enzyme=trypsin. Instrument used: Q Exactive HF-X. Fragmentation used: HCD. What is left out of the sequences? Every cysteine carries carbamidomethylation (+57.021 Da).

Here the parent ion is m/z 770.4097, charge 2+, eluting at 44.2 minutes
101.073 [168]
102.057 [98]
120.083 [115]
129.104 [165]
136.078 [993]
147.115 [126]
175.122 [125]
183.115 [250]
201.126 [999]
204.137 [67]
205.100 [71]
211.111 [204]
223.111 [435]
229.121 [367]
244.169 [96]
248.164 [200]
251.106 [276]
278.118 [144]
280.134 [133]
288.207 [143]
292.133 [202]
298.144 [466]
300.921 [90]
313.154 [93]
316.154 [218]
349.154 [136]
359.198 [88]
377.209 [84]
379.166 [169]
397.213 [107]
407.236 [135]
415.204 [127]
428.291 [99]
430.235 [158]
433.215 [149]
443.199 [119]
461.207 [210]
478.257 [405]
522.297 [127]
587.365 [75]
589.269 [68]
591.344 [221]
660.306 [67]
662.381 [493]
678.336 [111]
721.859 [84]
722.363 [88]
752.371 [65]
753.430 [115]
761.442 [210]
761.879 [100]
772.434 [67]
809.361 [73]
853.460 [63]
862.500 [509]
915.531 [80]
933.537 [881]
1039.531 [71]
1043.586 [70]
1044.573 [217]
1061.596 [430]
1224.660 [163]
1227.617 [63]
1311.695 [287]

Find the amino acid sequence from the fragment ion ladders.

Precursor neutral mass is 1538.805 Da (m/z 770.4097, charge state 2+).

y series | from C-terminus | start H2O + H+ (19.018):
y1 147.115: +128.097 = K
y2 248.164: +101.049 = T
y3 377.209: +129.045 = E
y4 478.257: +101.048 = T
y5 591.344: +113.087 = L/I
y6 662.381: +71.037 = A
y8 862.500: +200.119 = a gap that could be L/I + S, or T + V
y9 933.537: +71.037 = A
y10 1061.596: +128.059 = Q
y11 1224.660: +163.064 = Y
y12 1311.695: +87.035 = S
End of the y ladder to MH+: 228.12 = a gap that could be D + L/I, or E + V

b ions: N-terminus first, starting mass one proton (1.007):
b2 229.121: +228.114 = a gap that could be D + L/I, or E + V
b3 316.154: +87.033 = S

Putting the steps together: <gap 228.114>SYQA<gap 200.119>ALTETK. This is not a full sequence. Read L as L or I.

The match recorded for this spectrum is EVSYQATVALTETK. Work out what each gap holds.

- EV: calculated 228.111, observed 228.114
- TV: calculated 200.116, observed 200.119
Whole peptide: calculated 1538.783 Da, measured 1538.805.

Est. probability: 0.99
Matched peaks: a2 at 201.126, immonium Y at 136.078, y9 at 933.537, y8 at 862.500, y6 at 662.381, b3-H2O at 298.144, int. SY-CO at 223.111, y10 at 1061.596, y4 at 478.257, b2 at 229.121, y12 at 1311.695, int. SY at 251.106, y5 at 591.344, b3 at 316.154, y10-NH3 at 1044.573, b4-H2O at 461.207, b2-H2O at 211.111, int. YQ at 292.133, y2 at 248.164, int. SYQ at 379.166, immonium Q at 101.073, y1-H2O at 129.104, y11 at 1224.660, y10-H2O^2+ at 522.297, y1 at 147.115, a1 at 102.057, y3-H2O at 359.198, y3 at 377.209, y9-H2O at 915.531, y10-H2O at 1043.586, b5-H2O at 589.269, b6-H2O at 660.306